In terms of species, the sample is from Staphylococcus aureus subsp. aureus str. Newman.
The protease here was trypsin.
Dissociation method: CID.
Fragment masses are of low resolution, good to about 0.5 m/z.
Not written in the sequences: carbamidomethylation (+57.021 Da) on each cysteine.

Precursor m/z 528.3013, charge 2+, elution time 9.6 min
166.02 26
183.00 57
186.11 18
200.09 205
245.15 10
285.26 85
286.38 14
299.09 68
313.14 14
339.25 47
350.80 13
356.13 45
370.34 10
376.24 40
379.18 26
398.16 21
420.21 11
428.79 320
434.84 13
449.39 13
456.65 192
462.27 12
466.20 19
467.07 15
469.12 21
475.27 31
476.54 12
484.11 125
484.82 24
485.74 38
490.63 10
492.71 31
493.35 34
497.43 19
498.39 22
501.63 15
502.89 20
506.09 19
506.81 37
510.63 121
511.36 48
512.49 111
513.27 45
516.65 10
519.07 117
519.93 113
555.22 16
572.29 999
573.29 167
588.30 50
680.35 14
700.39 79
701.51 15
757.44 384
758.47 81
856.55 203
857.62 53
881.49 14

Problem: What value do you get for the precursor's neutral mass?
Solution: Multiplying (m/z − 1.00728) by 2 gives a neutral mass of 1054.588 Da.

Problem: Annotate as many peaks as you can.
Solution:
376.24 → y3
475.27 → y4
572.29 → y5
700.39 → y6
757.44 → y7
379.18 → y7++
856.55 → y8
428.79 → y8++
492.71 → y9++
200.09 → b2
299.09 → b3
356.13 → b4
881.49 → b9
183.00 → b2-NH3
339.25 → b4-NH3
519.07 → precursor-H2O++
573.29 → y5 isotope
701.51 → y6 isotope
758.47 → y7 isotope
857.62 → y8 isotope

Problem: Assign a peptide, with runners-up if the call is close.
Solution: AQVGKPVSNR (almost certain)

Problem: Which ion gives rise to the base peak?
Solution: m/z 572.29 corresponds to y5, i.e. the last 5 residues (PVSNR), charge 1+.